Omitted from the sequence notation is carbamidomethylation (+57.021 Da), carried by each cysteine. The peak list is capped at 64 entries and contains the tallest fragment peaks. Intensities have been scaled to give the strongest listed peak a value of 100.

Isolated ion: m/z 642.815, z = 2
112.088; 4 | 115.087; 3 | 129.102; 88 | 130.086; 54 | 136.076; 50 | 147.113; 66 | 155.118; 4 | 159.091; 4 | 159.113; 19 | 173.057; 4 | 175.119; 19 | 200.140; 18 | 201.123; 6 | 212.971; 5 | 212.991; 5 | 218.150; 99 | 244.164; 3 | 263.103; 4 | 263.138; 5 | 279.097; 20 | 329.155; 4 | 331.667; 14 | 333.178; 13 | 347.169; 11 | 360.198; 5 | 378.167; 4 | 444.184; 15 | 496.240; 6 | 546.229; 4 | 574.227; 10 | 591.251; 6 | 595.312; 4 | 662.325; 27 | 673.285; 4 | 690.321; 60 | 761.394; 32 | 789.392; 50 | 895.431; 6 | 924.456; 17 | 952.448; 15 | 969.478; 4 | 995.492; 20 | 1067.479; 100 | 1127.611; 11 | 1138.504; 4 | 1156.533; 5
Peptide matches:
1. GDRDFVVYDAK: very high, 99%
Modifications: none | Theoretical neutral mass: 1283.6146 Da | Backbone bonds with an ion: 9 of 10 | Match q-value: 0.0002 | Observed mass: 1283.615 Da | Order taken from the database: G1-D2
Ion assignments: 112.088 is imm(R-NH3); 129.102 is y1-H2O; 130.086 is y1-NH3; 136.076 is imm(Y); 147.113 is y1; 173.057 is b2; 200.140 is y2-H2O; 201.123 is y2-NH3; 218.150 is y2; 263.103 is internal DF; 263.138 is internal VY; 279.097 is internal YD; 329.155 is b3; 333.178 is y3; 378.167 is internal VYD; 444.184 is b4; 496.240 is y4; 574.227 is b5-NH3; 591.251 is b5; 595.312 is y5; 662.325 is a6; 673.285 is b6-NH3; 690.321 is b6; 761.394 is a7; 789.392 is b7; 924.456 is a8; 952.448 is b8; 1067.479 is b9; 1138.504 is b10

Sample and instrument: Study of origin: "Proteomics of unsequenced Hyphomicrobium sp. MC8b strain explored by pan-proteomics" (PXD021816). The material is from Hyphomicrobium sp. MC8b. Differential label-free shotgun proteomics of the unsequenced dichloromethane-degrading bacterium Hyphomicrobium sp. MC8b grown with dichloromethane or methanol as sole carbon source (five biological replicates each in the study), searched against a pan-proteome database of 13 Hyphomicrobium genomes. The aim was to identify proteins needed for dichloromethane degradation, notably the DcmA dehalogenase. Enzyme: trypsin. Data acquired on Q Exactive HF.